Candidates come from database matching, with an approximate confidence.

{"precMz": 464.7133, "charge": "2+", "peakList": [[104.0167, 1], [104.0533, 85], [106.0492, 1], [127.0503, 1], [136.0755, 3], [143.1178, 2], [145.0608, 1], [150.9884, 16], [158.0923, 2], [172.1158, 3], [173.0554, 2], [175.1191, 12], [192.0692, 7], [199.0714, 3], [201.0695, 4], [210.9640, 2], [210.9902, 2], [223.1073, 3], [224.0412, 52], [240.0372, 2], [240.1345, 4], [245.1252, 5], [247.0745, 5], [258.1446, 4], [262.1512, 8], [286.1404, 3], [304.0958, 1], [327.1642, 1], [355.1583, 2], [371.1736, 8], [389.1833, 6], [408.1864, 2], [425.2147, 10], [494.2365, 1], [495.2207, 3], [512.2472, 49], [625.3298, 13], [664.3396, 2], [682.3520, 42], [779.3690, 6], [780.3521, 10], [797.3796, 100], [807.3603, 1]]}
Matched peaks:
imm(M)	104.0533
imm(Y)	136.0755
int(N(+0.98)G-CO)	145.0608
y1-NH3	158.0923
int(N(+0.98)G)	173.0554
y1	175.1191
int(GLS-H2O)	240.1345
y2-NH3	245.1252
b2	247.0745
int(GLS)	258.1446
y2	262.1512
int(N(+0.98)GL)	286.1404
b3	304.0958
y3-NH3	408.1864
y3	425.2147
y4-H2O	494.2365
y4-NH3	495.2207
y4	512.2472
y5	625.3298
y6-H2O	664.3396
y6	682.3520
y7-H2O	779.3690
y7-NH3	780.3521
y7	797.3796
Rank 1: MN(+0.98)GLSYSR 99%
Elemental formula: C38H61N11O14S
Calculated monoisotopic mass: 927.4120 Da
Mass error: +0.0 ppm
Backbone bonds with an ion: 7 of 7
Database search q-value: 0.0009
Order not shown by the fragments: none

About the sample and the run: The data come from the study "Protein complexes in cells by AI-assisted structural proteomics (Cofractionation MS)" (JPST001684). Origin (species): Bacillus subtilis subsp. subtilis str. 168. Recorded for this sample: strain: 168. Peptides were produced with trypsin as the protease. Note that the instrument was Q Exactive.